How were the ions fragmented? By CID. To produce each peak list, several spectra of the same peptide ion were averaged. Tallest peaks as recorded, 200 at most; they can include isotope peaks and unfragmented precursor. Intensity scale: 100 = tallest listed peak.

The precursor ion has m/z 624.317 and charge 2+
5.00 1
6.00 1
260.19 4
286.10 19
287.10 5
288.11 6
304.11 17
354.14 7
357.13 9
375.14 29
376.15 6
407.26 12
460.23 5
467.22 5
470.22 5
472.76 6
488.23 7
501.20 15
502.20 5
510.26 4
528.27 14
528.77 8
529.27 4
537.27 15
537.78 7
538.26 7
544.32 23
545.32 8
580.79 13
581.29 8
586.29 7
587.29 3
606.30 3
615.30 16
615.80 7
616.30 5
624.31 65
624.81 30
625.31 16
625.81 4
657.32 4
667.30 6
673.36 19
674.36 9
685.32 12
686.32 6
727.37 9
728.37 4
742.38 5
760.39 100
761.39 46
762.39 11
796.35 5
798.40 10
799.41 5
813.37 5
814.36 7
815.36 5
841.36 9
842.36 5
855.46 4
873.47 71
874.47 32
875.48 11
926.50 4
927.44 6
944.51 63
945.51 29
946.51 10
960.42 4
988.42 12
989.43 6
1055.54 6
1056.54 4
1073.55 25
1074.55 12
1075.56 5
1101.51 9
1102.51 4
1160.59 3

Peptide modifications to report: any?
No, there is none to report.

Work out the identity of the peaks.
y2 (260.19), y3 (407.26), y4 (544.32), y5 (673.36), y6 (760.39), y7 (873.47), y8 (944.51), y8++ (472.76), y9 (1073.55), y9++ (537.27), y10 (1160.59), y10++ (580.79), b3 (304.11), b4 (375.14), b5 (488.23), b8 (841.36), b9 (988.42), b10 (1101.51), y6-H2O (742.38), y7-H2O (855.46), y8-H2O (926.50), y9-H2O (1055.54), y9-H2O++ (528.27), b3-H2O (286.10), b4-H2O (357.13), b5-H2O (470.22), a5 (460.23), a8 (813.37), a9 (960.42), prec-H2O++ (615.30), prec++ (624.31), int(SEA) (288.11), int(SEH) (354.14), int(LSEH) (467.22), int(SEHF) (501.20), b3-H2O 13C (287.10), b4 13C (376.15), int(SEHF) 13C (502.20), y9-H2O++ 13C (528.77), y9-H2O++ 13C2 (529.27), y9++ 13C (537.78), y4 13C (545.32), y10++ 13C (581.29), prec-H2O++ 13C (615.80), prec-H2O++ 13C2 (616.30), prec++ 13C (624.81), prec++ 13C2 (625.31), prec++ 13C3 (625.81), y5 13C (674.36), y6 13C (761.39), y6 13C2 (762.39), b8 13C (842.36), y7 13C (874.47), y7 13C2 (875.48), y8 13C (945.51), y8 13C2 (946.51), b9 13C (989.43), y9-H2O 13C (1056.54), y9 13C (1074.55), y9 13C2 (1075.56), b10 13C (1102.51)

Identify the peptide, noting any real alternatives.
SSEALSEHFIK, confident, 99%

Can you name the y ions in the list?
y2, y3, y4, y5, y6, y7, y8, y9 and y10.

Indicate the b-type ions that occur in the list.
b3, b4, b5, b8, b9 and b10.